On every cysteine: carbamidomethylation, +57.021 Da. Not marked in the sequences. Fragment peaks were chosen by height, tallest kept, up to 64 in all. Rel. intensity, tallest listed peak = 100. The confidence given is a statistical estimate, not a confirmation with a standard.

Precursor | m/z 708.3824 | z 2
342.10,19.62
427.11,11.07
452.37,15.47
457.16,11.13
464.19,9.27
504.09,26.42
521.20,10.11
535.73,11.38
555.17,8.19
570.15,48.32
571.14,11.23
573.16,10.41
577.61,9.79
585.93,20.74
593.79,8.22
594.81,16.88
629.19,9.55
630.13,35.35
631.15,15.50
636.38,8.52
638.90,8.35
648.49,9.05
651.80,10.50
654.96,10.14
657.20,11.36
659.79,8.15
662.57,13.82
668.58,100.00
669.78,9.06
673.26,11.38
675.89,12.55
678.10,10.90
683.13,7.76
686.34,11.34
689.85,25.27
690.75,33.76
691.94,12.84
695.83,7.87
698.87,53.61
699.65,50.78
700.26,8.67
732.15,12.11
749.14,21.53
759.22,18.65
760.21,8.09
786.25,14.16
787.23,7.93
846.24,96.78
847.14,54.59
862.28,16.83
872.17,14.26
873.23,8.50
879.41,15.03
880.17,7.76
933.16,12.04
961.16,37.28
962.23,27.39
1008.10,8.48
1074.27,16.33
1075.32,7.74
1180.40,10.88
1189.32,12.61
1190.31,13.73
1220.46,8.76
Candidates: {"LLDLDPSNM[+15.9949]LLR": 0.99}
PTMs: oxidation on M9
Elemental formula: C61H106N16O20S
Explained intensity: 32%
Bonds covered: 6 of 11
Protein match: ATP-dependent Clp protease proteolytic subunit (KP509_13G060200, A0A8T2TG12)
Residues the ladder does not order: S7-R12
Explained peaks: y6 at 749.14 | y7 at 846.24 | y8 at 961.16 | y9 at 1074.27 | y10 at 1189.32 | y11^2 at 651.80 | b3 at 342.10 | b5 at 570.15 | y6-17 at 732.15 | a4 at 427.11 | b5+i at 571.14 | y7+i at 847.14 | y8+i at 962.23 | y9+i at 1075.32

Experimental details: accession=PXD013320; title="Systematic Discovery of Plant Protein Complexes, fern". Organism: Ceratopteris richardii. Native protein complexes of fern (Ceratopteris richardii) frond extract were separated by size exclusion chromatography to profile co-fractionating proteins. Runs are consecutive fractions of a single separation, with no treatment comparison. Frozen fronds powdered, extracted in Tris/NaCl/NP40 buffer, fractionated by SEC (BioSep SEC-s4000), SP3 bead digestion with trypsin, C18 desalting, Orbitrap Fusion data-dependent CID, 75 min gradient. Cleaved with trypsin. Source instrument: Orbitrap Fusion. The fragment scans are low resolution (about ±0.5 m/z).